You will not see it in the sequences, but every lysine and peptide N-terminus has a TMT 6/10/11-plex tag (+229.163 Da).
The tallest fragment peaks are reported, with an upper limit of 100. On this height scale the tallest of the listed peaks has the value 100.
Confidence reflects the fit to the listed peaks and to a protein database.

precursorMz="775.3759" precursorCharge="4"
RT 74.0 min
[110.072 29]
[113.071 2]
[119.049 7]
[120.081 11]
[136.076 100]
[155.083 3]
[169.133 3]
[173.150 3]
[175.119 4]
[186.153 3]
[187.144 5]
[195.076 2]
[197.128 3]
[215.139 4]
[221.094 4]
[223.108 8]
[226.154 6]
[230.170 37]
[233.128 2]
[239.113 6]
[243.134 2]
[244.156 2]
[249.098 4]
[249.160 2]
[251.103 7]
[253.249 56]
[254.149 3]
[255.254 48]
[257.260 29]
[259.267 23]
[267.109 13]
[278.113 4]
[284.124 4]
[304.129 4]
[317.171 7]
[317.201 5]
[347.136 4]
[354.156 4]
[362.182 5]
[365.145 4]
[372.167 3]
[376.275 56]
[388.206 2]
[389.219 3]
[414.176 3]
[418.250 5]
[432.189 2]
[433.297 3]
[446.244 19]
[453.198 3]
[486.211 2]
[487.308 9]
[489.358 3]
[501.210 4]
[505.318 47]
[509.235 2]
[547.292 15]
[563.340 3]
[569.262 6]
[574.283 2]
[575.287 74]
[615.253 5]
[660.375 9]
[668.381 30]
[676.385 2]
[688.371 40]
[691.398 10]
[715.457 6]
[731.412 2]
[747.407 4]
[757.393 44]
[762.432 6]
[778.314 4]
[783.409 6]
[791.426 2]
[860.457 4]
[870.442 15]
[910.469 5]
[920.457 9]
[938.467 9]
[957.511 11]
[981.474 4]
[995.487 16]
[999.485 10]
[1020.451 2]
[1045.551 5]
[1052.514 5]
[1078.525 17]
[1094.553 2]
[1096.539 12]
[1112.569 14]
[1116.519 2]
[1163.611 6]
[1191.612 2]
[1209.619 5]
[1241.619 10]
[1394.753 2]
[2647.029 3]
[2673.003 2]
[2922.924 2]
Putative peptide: SEEISYGTLYNSFHELESDYEK
Assignment confidence: confident
Modifications: only the fixed ones
Calculated mass: 3097.4810 Da
Precursor error: -2.1 ppm
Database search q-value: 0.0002
From protein: Soyasapogenol B glucuronide galactosyltransferase (KIW84_034061, A0A9D4Y1Q5)
Order taken from the database: S5-Y6, Y10-H14
Identified fragments: 136.076 immonium Y | 575.287 b3 | 376.275 y1 | 505.318 y2 | 757.393 b5-H2O | 688.371 b4 | 230.170 tag ion | 668.381 y3 | 110.072 immonium H | 446.244 b2 | 1078.525 b8-H2O | 995.487 b7 | 547.292 a3 | 870.442 y5 | 1112.569 y7 | 267.109 int. HE | 1096.539 b8 | 120.081 immonium F | 999.485 y6 | 1241.619 y8 | 938.467 b6 | 660.375 a4 | 920.457 b6-H2O | 487.308 y2-H2O | 223.108 int. SY-CO | 251.103 int. SY | 783.409 y4 | 239.113 int. HE-CO | 317.201 b1 | 910.469 a6 | 418.250 a2 | 187.144 int. TL-CO | 1052.514 y15++ | 1209.619 b9 | 221.094 int. YG | 981.474 y6-H2O | 215.139 int. TL | 249.098 int. HE-H2O | 278.113 int. YN | 501.210 int. SFHE | 354.156 int. SFH-H2O | 347.136 int. YNS-H2O | 365.145 int. YNS | 414.176 int. FHE | 372.167 int. SFH | 197.128 int. TL-H2O | 244.156 y2-H2O++ | 486.211 int. NSFH | 509.235 int. HELE | 243.134 int. EI | 1191.612 b9-H2O | 1094.553 y7-H2O

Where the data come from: The biological source of the sample is Lathyrus oleraceus subsp. oleraceus. Experimental condition: material: seed protein isolate. The sample was digested using trypsin. The experiment used Q Exactive as its mass spectrometer.